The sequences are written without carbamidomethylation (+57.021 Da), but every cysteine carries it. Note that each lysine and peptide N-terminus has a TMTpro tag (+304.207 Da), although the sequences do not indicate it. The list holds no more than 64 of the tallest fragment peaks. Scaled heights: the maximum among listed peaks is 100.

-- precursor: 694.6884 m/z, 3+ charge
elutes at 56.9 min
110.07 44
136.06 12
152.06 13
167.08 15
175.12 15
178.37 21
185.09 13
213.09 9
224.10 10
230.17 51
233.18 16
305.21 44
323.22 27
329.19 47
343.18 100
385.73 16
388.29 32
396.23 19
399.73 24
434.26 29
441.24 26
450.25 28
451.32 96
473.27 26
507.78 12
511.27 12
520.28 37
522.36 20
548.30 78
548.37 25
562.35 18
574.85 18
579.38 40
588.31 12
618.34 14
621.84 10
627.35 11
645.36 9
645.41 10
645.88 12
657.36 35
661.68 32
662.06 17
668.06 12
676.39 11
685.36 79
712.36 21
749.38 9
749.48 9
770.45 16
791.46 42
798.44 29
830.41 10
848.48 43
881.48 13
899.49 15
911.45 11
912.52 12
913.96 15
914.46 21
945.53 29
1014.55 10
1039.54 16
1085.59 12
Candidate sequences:
1) ENHLTAS(ph)PGPDQK, 0.99
Modifications: phosphorylation on S7; Formula: C74[13C]14H143N20[15N]4O31P; From protein: Cordon-bleu protein-like 1 (Cobll1, Q3UMF0); Species: Mus musculus; Observed mass: 2081.043 Da
Fragment ions:
- 110.07: immonium H
- 185.09: internal PD-28
- 213.09: internal PD
- 305.21: intact tag
- 343.18: b3(2+)
- 396.23: y4(2+)
- 399.73: b4(2+)
- 434.26: b1
- 441.24: b5-18(2+)
- 450.25: b5(2+)
- 451.32: y1
- 473.27: y6(2+)
- 507.78: y7-98(2+)
- 520.28: b7-98(2+)
- 548.30: b2
- 562.35: y2-17
- 579.38: y2
- 657.36: a3
- 676.39: y3-18
- 685.36: b3
- 770.45: a4
- 791.46: y4
- 798.44: b4
- 848.48: y5
- 881.48: b5-18
- 899.49: b5
- 945.53: y6
- 1014.55: y7-98
- 1039.54: b7-98
- 1085.59: y8-98

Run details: The specimen is from Mus musculus. The proteins underwent trypsin digestion. Acquisition: HCD on Orbitrap Fusion Lumos.